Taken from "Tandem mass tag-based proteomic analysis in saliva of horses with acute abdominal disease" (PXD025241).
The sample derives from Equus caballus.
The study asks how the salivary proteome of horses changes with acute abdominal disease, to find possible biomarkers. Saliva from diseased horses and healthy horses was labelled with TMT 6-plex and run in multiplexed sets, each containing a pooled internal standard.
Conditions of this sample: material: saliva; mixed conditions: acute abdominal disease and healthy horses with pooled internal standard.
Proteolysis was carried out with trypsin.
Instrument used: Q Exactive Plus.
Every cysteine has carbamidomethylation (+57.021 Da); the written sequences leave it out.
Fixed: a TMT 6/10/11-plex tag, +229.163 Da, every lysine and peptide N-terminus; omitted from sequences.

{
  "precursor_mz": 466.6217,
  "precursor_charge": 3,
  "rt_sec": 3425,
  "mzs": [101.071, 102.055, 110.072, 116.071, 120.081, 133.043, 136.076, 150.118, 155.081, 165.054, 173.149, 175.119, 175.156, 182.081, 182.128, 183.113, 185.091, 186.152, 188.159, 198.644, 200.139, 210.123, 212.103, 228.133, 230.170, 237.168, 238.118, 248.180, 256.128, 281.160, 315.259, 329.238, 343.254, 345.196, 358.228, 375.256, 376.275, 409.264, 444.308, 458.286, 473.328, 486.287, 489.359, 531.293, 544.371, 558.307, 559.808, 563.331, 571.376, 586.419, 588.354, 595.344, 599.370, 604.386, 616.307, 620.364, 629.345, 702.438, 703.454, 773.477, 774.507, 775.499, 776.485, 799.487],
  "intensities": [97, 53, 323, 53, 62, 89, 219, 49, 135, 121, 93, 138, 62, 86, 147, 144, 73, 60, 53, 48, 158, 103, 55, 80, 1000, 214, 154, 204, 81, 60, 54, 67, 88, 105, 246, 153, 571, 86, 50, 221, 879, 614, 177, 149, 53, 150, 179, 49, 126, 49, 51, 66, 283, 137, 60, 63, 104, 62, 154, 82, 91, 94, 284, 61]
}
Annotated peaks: 101.071 immonium Q | 230.170 tag ion | 237.168 y2 2+ | 238.118 PGT-H2O internal | 256.128 PGT internal | 358.228 b1 | 376.275 y1 | 473.328 y2 | 486.287 b2 | 571.376 a3 | 599.370 b3 | 702.438 y5 | 799.487 y6
Possible peptides:
  QQIPGTAPK	strong, 90%
  QQLPGTAPK	very weak, 5%
Modifications: only the fixed ones | Elemental formula: C57[13C]8H110N14[15N]2O17 | Precursor mass error: -0.8 ppm | Cleavages seen: 6 of 8 | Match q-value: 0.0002 | Precursor neutral mass: 1396.843 Da | Residues the ladder does not order: G5-A7